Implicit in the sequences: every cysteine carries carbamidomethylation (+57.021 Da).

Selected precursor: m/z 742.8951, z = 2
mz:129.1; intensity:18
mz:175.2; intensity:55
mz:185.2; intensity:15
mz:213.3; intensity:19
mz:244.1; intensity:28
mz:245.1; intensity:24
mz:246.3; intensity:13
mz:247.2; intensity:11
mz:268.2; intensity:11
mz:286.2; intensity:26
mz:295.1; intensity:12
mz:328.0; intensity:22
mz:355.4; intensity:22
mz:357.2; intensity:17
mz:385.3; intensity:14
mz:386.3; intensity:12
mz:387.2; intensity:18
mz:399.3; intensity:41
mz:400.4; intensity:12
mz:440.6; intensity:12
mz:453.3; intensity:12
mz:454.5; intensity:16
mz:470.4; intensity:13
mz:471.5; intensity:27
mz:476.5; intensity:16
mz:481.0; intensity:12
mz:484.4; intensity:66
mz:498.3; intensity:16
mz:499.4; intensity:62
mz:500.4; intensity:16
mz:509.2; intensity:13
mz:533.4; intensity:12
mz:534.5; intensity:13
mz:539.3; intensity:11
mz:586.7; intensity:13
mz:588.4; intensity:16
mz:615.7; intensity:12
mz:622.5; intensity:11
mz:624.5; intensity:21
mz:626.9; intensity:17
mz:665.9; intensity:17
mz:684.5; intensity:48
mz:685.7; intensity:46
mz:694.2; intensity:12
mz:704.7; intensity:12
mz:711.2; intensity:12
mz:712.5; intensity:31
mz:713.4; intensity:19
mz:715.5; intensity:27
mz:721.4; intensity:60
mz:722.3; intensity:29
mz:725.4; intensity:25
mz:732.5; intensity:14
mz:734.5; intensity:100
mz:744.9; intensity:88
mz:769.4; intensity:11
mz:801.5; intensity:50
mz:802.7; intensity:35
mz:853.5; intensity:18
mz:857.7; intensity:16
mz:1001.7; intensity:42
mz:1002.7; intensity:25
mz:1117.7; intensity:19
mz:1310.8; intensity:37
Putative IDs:
  VLRDAEGPNGTTVR | fairly confident, 90%
Modifications: none | Elemental formula: C61H105N21O22 | Monoisotopic mass: 1483.7743 Da | Precursor error: +0.9 ppm | Matched intensity: 22% | Bond coverage: 5 of 13 | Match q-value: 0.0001 | Observed mass: 1483.776 Da
Ion assignments:
| m/z | ion |
|---|---|
| 175.2 | y1+ |
| 213.3 | b2+ |
| 484.4 | b4+ |
| 533.4 | y5+ |
| 684.5 | b6+ |
| 801.5 | y8+ |
| 1001.7 | y10+ |
| 1002.7 | y10+ isotope |
| 1310.8 | b13+ |

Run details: This sample is of Methylorubrum extorquens PA1 origin. Conditions of this sample: strain: PA1; material: bacterial cells. The protein sample was treated with trypsin for digestion. Instrument: Orbitrap Fusion, HCD. Fragment m/z values are accurate only to about 0.5.